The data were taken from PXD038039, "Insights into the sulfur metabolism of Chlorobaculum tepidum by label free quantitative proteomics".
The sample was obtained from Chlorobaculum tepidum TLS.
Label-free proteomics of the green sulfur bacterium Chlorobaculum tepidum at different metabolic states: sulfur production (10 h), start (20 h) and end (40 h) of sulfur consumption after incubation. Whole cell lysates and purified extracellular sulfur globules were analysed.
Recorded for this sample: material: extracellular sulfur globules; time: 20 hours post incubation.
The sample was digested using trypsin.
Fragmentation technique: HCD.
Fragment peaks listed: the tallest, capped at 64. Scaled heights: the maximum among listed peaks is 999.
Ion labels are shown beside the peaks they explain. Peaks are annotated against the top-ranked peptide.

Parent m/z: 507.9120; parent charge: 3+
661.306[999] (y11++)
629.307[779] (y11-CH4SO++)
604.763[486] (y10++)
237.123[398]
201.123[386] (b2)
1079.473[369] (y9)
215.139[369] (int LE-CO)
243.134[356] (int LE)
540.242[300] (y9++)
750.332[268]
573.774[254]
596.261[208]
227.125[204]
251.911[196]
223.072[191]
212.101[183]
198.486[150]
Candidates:
#1 SILENDEERAM(+15.99)AK, fairly high
Mods: oxidation on M11
Theoretical neutral mass: 1520.7141 Da
Precursor mass error: +0.1 ppm
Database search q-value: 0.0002
Stretches of unproven order: S1-I2, N5-K13